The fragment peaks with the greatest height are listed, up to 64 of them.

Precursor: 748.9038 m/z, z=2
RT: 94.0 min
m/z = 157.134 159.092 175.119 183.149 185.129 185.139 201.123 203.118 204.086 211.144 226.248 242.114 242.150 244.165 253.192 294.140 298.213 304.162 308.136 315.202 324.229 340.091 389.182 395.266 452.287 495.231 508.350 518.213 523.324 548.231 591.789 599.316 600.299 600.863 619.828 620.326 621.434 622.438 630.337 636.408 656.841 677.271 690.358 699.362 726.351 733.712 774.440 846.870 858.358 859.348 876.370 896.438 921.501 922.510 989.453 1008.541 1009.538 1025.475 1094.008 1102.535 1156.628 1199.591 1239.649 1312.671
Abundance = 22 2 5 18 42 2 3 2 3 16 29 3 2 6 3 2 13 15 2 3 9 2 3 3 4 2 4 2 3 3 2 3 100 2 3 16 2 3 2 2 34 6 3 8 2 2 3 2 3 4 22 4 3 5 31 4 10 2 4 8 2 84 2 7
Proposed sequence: AILPILQAEEDER
Confidence: almost certain
Mods: none | Molecular formula: C65H109N17O23 | Mass error: +3.2 ppm | Explained intensity: 76% | Bond coverage: 9 of 12
Peaks accounted for:
m/z 175.119: y1
m/z 304.162: y2
m/z 548.231: y4
m/z 677.271: y5
m/z 876.370: y7
m/z 989.453: y8
m/z 495.231: y8 2+
m/z 1102.535: y9
m/z 1199.591: y10
m/z 600.299: y10 2+
m/z 1312.671: y11
m/z 656.841: y11 2+
m/z 185.129: b2
m/z 298.213: b3
m/z 395.266: b4
m/z 508.350: b5
m/z 621.434: b6
m/z 858.358: y7-H2O
m/z 859.348: y7-NH3
m/z 591.789: y10-NH3 2+
m/z 157.134: a2
m/z 183.149: internal-LP-CO
m/z 211.144: internal-LP
m/z 242.150: internal-LQ
m/z 324.229: internal-ILP
m/z 452.287: internal-PILQ
m/z 523.324: internal-PILQA

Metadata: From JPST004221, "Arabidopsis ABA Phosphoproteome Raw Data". The sample under study is from Arabidopsis thaliana. The sample: strain: Col-0; genotype: wild type; material: root; treatment: abscisic acid (ABA); dose: 50 µM; time: 0 min; extract: phosphopeptide enrichment (HAMMOC). Proteins were subjected to digestion with trypsin. Spectra were acquired by HCD fragmentation; the instrument was Q Exactive.